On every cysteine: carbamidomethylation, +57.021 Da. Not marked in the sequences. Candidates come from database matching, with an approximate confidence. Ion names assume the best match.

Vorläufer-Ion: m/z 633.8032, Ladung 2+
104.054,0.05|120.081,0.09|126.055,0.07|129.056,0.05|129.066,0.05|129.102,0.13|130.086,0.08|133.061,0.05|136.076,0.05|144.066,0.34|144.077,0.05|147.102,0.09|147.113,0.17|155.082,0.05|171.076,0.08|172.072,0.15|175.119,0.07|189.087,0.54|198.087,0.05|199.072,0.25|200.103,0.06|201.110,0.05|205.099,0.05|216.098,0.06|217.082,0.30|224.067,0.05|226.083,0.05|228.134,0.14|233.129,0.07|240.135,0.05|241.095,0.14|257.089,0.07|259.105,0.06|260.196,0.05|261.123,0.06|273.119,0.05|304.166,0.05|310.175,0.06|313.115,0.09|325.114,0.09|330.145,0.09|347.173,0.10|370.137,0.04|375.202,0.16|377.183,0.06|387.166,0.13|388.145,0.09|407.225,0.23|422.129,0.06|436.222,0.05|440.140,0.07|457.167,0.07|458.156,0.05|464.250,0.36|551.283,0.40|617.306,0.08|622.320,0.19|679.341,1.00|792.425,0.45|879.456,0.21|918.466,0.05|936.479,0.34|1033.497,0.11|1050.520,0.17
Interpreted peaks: 129.07 int GA | 129.10 y1-H2O | 130.09 y1-NH3 | 136.08 Y immonium | 144.08 int NG-CO | 147.11 y1 | 155.08 int GP | 172.07 int NG | 189.09 a2 | 198.09 int TN-H2O | 199.07 b2-H2O | 216.10 int TN | 217.08 b2 | 233.13 int PY-CO | 241.10 int NGS-H2O | 259.11 int NGS | 261.12 int PY | 273.12 int TNG | 310.18 y2 | 313.12 b3-H2O | 370.14 b4-H2O | 388.15 b4 | 407.23 y3 | 457.17 b5-H2O | 458.16 b5-NH3 | 464.25 y4 | 551.28 y5 | 622.32 y6 | 679.34 y7 | 792.43 y8 | 879.46 y9 | 918.47 y10-H2O | 936.48 y10 | 1033.50 y11-NH3 | 1050.52 y11
Top hit: DTNGSLGASGPYK (99%)
Molecular formula: C53H83N15O21 | Calculated mass: 1265.5888 Da | Mass error: +2.4 ppm | Bond coverage: 11 of 12 | From protein: Uncharacterized protein (CHLRE_08g375050v5, A8IZF3) | Taxon: Chlamydomonas reinhardtii | Measured neutral mass: 1265.592 Da

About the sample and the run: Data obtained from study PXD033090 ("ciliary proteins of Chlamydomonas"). The sample was taken from Chlamydomonas reinhardtii. The sample: strain: 21gr (CC-1690, mt+); genotype: wild type; material: cilia. Digestion: trypsin. Fragment spectra were generated by HCD and measured on Q Exactive HF.